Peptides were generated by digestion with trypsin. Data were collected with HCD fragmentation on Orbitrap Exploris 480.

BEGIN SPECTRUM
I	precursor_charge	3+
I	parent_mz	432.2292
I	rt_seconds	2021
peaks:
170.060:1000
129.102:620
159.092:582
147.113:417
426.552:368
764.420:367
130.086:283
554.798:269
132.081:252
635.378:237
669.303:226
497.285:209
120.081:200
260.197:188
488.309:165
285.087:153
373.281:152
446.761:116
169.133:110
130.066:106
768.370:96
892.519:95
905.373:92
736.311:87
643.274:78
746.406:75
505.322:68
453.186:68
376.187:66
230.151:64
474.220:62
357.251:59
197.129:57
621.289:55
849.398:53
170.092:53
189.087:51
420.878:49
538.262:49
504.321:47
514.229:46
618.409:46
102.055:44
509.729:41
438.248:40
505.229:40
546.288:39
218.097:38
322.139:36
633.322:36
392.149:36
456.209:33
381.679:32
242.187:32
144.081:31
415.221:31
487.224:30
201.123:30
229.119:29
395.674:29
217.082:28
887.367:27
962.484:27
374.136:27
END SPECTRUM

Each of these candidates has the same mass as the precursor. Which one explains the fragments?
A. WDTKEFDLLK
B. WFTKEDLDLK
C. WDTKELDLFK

A. b and y ions with a match: 10 for A, 4 for B and 7 for C.

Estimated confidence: confident, 99%
Fragment assignments: {"y1 +K": 147.113, "y2 +L": 260.197, "y3 +L": 373.281, "y4 +D": 488.309, "y5 +F": 635.378, "y6 +E": 764.420, "y7 +K": 892.519, "y7²⁺": 446.761, "y8²⁺ +T": 497.285, "y9²⁺ +D": 554.798, "y1-H2O": 129.102, "y1-NH3": 130.086, "y2-H2O": 242.187, "y6-H2O": 746.406, "y7-NH3²⁺": 438.248, "y9-NH3²⁺": 546.288, "b4-NH3": 514.229, "b5-NH3": 643.274, "b5-NH3²⁺": 322.139, "b6-NH3²⁺": 395.674, "b7-NH3": 905.373, "b7-NH3²⁺": 453.186, "b8-NH3²⁺": 509.729, "parent-NH3³⁺": 426.552, "internal DT-CO": 189.087, "internal DL-CO": 201.123, "internal DT": 217.082, "internal DL": 229.119, "internal TK": 230.151, "internal EFD-H2O": 374.136, "internal FDL": 376.187, "internal EFD": 392.149, "internal DTKE": 474.220, "internal EFDL": 505.229, "imm. E": 102.055, "imm. F": 120.081, "imm. W": 159.092}